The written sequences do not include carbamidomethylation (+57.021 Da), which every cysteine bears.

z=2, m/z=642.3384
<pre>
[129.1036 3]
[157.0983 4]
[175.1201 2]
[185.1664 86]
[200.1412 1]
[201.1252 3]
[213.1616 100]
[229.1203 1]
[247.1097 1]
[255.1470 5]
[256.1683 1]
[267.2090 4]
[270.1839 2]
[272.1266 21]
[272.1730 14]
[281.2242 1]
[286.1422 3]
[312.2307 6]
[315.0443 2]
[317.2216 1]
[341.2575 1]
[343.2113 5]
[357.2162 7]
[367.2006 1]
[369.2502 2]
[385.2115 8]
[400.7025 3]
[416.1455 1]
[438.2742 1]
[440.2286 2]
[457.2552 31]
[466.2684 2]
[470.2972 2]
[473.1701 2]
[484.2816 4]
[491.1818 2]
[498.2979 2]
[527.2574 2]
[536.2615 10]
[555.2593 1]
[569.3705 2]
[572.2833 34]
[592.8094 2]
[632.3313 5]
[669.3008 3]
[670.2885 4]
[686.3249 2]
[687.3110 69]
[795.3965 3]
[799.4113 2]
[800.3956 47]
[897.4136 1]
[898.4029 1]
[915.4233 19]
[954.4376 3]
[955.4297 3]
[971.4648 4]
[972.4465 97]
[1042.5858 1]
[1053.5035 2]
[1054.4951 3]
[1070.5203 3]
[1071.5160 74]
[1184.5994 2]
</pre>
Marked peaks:
175.12 → y1 +R
272.17 → y2 +P
343.21 → y3 +A
457.26 → y4 +N
572.28 → y5 +D
687.31 → y6 +N[Deamidated]
800.40 → y7 +L
400.70 → y7++
915.42 → y8 +D
972.45 → y9 +G
1071.52 → y10 +V
536.26 → y10++
1184.60 → y11 +L
592.81 → y11++
213.16 → b2 +VL
312.23 → b3 +V
369.25 → b4 +G
484.28 → b5 +D
255.15 → y2-NH3
440.23 → y4-NH3
555.26 → y5-NH3
669.30 → y6-H2O
670.29 → y6-NH3
897.41 → y8-H2O
898.40 → y8-NH3
954.44 → y9-H2O
1053.50 → y10-H2O
1054.50 → y10-NH3
527.26 → y10-H2O++
466.27 → b5-H2O
185.17 → a2
341.26 → a4
129.10 → int(VG-CO)
157.10 → int(VG)
201.13 → int(DL-CO)
229.12 → int(DL)
270.18 → int(LVG)
272.13 → int(VGD)
286.14 → int(GDL)
385.21 → int(LVGD)
416.15 → int(N[Deamidated]DNA)
First choice: VLVGDLN[Deamidated]DNAPR, firm, 99%
Chemical formula: C54H90N16O20
Monoisotopic mass: 1282.6517 Da
Precursor mass error: +8.2 ppm
Intensity explained: 93%
Bonds covered: 11 of 11
Order not shown by the fragments: none

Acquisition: Derived from Homo sapiens. Peptides were generated by digestion with trypsin. Which fragmentation method? HCD.